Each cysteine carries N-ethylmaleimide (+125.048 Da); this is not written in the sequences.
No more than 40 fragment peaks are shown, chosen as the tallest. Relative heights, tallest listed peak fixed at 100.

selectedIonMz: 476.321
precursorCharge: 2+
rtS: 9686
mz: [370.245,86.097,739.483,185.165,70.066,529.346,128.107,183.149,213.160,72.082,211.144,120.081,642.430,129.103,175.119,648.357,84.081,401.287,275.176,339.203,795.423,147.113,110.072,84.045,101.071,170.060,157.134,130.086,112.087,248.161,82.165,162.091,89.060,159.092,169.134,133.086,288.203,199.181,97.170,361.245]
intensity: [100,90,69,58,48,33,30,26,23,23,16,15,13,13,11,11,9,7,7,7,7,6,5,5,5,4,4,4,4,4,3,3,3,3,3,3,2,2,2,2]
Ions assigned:
- 175.12: y1+ +R
- 288.20: y2+ +L
- 401.29: y3+ +L
- 529.35: y4+ +Q
- 642.43: y5+ +L
- 739.48: y6+ +P
- 370.25: y6++
- 213.16: b2+ +IV
- 185.17: a2+
- 183.15: PL-CO internal
- 211.14: PL internal
- 339.20: PLQ internal
- 70.07: P immonium
- 72.08: V immonium
- 84.05: Q-NH3 immonium
- 86.10: L/I immonium
- 101.07: Q immonium
- 112.09: R-NH3 immonium
Leading candidate: IVPLQLLR
Match probability: 0.99
PTMs: none
Elemental formula: C45H82N12O10
Theoretical neutral mass: 950.6277 Da
Intensity explained: 79%
Backbone bonds with an ion: 6 of 7
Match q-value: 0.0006
Taxon: Drosophila melanogaster
Neutral mass: 950.627 Da

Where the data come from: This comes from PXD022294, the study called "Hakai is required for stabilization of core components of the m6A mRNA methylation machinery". The sample analysed here came from Drosophila melanogaster. The sample: strain: S2R+; material: cells; genotype: control knockdown (lacZ dsRNA). Digestion was done with trypsin. The measurements used Q Exactive Plus as the mass spectrometer and HCD for fragmentation.